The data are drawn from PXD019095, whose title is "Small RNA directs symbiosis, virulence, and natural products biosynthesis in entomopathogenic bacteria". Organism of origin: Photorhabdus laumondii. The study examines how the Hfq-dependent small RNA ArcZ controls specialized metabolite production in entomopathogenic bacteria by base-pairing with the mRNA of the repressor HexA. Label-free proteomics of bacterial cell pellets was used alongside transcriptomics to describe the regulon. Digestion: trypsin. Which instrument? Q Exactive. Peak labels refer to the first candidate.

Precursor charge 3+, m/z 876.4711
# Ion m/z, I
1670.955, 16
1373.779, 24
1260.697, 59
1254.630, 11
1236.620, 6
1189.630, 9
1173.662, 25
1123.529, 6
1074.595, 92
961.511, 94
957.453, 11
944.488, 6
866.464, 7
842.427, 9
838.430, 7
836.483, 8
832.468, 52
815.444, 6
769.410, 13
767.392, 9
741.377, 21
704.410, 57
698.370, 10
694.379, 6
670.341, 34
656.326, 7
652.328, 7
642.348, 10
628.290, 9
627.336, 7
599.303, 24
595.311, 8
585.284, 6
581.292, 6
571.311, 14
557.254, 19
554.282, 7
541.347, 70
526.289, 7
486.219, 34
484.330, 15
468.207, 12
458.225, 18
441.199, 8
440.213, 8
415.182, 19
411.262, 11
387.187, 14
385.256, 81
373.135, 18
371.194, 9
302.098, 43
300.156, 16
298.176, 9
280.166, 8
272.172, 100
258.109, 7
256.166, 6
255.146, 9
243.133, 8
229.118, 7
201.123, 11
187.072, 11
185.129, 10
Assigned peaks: 272.17 -> y2+ +PR | 385.26 -> y3+ +L | 541.35 -> y5+ +GV | 704.41 -> y6+ +Y | 832.47 -> y7+ +Q | 961.51 -> y8+ +E | 1074.60 -> y9+ +L | 1173.66 -> y10+ +V | 1260.70 -> y11+ +S | 1373.78 -> y12+ +L | 1670.96 -> y15+ +PSL | 187.07 -> b2+ +GE | 302.10 -> b3+ +D | 415.18 -> b4+ +I | 486.22 -> b5+ +A | 599.30 -> b6+ +L | 670.34 -> b7+ +A | 741.38 -> b8+ +A | 842.43 -> b9+ +T | 957.45 -> b10+ +D | 1254.63 -> b13+ +PSL | 255.15 -> y2-NH3+ | 815.44 -> y7-NH3+ | 944.49 -> y8-NH3+ | 468.21 -> b5-H2O+ | 581.29 -> b6-H2O+ | 652.33 -> b7-H2O+ | 1123.53 -> b12-H2O+ | 1236.62 -> b13-H2O+ | 387.19 -> a4+ | 458.23 -> a5+ | 571.31 -> a6+ | 642.35 -> a7+ | 185.13 -> IA internal | 201.12 -> SL internal | 229.12 -> DI internal | 243.13 -> LE internal | 256.17 -> ALA internal | 258.11 -> EQ internal | 280.17 -> PSL-H2O internal | 298.18 -> PSL internal | 300.16 -> DIA internal | 371.19 -> LEQ internal | 411.26 -> PSLL internal
Ranking:
1. GEDIALAATDPSLLSVLEQYGVLPR	99%
Modified residues: none; Molecular formula: C117H191N29O39; Share of listed intensity explained: 85%; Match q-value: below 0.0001; Order taken from the database: G1-E2, P11-L13, G21-V22, P24-R25